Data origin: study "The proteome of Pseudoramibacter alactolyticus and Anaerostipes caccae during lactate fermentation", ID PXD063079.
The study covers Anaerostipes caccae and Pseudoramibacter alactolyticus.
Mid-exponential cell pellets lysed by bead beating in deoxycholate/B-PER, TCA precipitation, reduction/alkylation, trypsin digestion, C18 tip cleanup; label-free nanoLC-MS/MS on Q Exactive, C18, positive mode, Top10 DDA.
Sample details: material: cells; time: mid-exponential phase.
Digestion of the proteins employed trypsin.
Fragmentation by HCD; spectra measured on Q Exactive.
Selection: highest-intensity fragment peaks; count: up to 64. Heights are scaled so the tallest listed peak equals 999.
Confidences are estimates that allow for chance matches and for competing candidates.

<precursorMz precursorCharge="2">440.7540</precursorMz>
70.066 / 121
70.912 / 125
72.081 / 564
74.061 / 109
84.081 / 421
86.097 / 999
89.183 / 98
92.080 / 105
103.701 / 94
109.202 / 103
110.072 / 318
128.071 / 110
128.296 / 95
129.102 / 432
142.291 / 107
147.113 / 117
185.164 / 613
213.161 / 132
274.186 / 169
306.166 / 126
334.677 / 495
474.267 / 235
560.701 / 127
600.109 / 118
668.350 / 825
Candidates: {"VIGHAEVR": "fairly confident, 95%"}
Molecular formula: C38H65N13O11; Theoretical neutral mass: 879.4926 Da; Precursor mass error: +0.9 ppm; Matched intensity: 66%; Cleavages seen: 4 of 7; Protein match: Translation initiation factor IF-2 (infB, B0MD24); Position in protein: 695-702; Protein's organism: Anaerostipes caccae; Precursor neutral mass: 879.493 Da; Stretches of unproven order: V1-I2, A5-E6, V7-R8
Identified fragments: 86.097 = imm. L/I | 668.350 = y6 | 185.164 = a2 | 72.081 = imm. V | 334.677 = y6(2+) | 110.072 = imm. H | 474.267 = y4 | 274.186 = y2 | 213.161 = b2 | 306.166 = y5(2+)